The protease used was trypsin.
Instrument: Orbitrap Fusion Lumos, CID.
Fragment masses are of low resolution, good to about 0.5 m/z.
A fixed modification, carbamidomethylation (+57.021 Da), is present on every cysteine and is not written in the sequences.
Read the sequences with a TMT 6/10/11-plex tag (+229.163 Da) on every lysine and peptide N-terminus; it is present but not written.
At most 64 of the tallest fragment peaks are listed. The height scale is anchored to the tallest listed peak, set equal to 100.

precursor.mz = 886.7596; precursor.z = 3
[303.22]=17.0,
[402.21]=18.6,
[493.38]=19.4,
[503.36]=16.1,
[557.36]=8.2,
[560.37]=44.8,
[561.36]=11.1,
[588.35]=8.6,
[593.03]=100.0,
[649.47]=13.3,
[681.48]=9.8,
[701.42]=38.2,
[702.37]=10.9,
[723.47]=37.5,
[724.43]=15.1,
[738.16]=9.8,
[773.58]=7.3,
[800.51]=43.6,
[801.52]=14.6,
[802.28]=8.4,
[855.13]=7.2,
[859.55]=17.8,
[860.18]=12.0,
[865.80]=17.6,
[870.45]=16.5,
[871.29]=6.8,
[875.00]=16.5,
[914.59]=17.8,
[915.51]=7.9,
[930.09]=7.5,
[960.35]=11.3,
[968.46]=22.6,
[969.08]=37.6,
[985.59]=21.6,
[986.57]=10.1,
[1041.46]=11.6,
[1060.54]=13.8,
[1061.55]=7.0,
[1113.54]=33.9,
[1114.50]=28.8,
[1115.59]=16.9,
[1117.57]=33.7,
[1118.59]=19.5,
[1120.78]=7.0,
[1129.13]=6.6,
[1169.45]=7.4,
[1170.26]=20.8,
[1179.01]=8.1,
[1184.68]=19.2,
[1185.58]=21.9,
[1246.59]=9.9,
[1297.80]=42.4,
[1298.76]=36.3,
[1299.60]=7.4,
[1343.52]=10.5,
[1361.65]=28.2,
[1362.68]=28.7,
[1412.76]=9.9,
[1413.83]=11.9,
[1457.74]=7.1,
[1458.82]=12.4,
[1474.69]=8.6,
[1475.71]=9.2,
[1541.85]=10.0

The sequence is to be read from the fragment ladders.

Precursor m/z = 886.7596, charge = 3+, neutral mass = 2657.257 Da.

y ions: C-terminus first, starting mass water plus a proton (19.018):
y2 303.22: +284.20 = a gap consistent with F + H, or H + M(+15.99), or Q + R
y4 503.36: +200.14 = a gap consistent with A + E, or L/I + S, or T + V
y5 560.37: +57.01 = G
y6 723.47: +163.10 = Y
y7 870.45: +146.98 = perhaps F, or M(+15.99)
y? 1060.54: +190.09 = residues left unassigned
y? 1117.57: +57.03 = G
y? 1246.59: +129.02 = E
y? 1361.65: +115.06 = D
y? 1474.69: +113.04 = L/I
From: last y ion; to: whole peptide (MH+); difference: 1183.57 = residues left unassigned

b ladder (N-terminus first), start = proton (1.007):
b? 588.35: +587.34 = residues left unassigned
b? 701.42: +113.07 = L/I
b? 800.51: +99.09 = V
b? 914.59: +114.08 = N
b? 985.59: +71.00 = A
b? 1113.54: +127.95 = Q
b? 1184.68: +71.14 = A
b? 1297.80: +113.12 = L/I
b? 1412.76: +114.96 = D
b? 1541.85: +129.09 = E

That gives [587.34]LVNAQALDEG[190.09][146.98]YG[200.14][284.20]; these steps do not settle the rest. Read L as L or I.

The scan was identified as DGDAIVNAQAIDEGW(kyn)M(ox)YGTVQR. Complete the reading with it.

Gap 587.34 -> (tmt)-DGDA (587.275)
Gap 190.09 -> W(kyn) (190.074)
Gap 146.98 -> M(ox) (147.035)
Gap 200.14 -> TV (200.116)
Gap 284.20 -> QR (284.160)
The whole peptide comes to 2657.259 Da, against 2657.257 measured.

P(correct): 90%
Peak assignments: 593.03 [b10(2+)], 560.37 [y5], 800.51 [b6], 1297.80 [b11], 701.42 [b5], 723.47 [y6], 1298.76 [b11 13C], 1113.54 [b9], 1117.57 [y9], 1114.50 [b9 13C], 1362.68 [y11 13C], 1361.65 [y11], 968.46 [b16(2+) or b8-NH3], 985.59 [b8], 1118.59 [y9 13C], 493.38 [b8(2+)], 1184.68 [b10], 402.21 [y3 or b2], 914.59 [b7], 303.22 [y2], 870.45 [y7], 503.36 [y4], 724.43 [y6 13C], 801.52 [b6 13C], 1060.54 [y8], 649.47 [b11(2+)], 561.36 [y5 13C], 702.37 [b5 13C], 986.57 [b8 13C], 1541.85 [b13], 1246.59 [y10], 1412.76 [b12], 681.48 [y11(2+)], 738.16 [y12(2+)], 1475.71 [y12 13C], 588.35 [b4], 1474.69 [y12], 557.36 [b9(2+)], 1179.01 [b20(2+)], 915.51 [b7 13C], 930.09 [y16(2+)], 773.58 [y13(2+)], 1457.74 [y12-NH3], 1061.55 [y8 13C], 871.29 [y7 13C]